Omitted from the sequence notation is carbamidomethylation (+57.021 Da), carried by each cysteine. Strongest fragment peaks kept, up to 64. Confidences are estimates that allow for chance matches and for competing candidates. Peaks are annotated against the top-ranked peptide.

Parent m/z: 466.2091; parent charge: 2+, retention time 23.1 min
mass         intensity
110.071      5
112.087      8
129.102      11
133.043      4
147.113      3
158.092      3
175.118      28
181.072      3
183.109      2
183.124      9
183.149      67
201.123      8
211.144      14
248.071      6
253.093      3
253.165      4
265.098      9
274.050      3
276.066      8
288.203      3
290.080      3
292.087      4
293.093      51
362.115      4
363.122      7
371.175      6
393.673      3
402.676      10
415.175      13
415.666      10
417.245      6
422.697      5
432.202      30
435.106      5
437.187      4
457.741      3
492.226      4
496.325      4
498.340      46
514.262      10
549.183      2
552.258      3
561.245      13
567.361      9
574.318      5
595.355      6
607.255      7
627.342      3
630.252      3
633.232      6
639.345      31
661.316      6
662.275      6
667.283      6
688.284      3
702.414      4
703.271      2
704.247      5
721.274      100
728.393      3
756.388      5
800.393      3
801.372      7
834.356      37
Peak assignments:
ion	m/z
y1	175.118
y3	432.202
y4	561.245
y5	721.274
y6	834.356
b2	211.144
b3	371.175
y1-NH3	158.092
y3-NH3	415.175
y5-NH3	704.247
a2	183.149
internal CE	290.080
immonium R-NH3	112.087
immonium C(cam)	133.043
Best candidate: PICEPCR (confidence 99%)
PTMs: only the fixed ones; Error: -1.6 ppm; Share of listed intensity explained: 47%; Cleavages seen: 5 of 6; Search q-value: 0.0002; Measured neutral mass: 930.404 Da; Residues the ladder does not order: P5-C6

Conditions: The sample was obtained from Homo sapiens. Experimental condition: material: retinal pigment epithelium, organelle-enriched fraction; clinical group: no AMD (Minnesota Grading System stage 1). Enzyme used for proteolysis: trypsin. What were the spectra measured on? Orbitrap Fusion Lumos.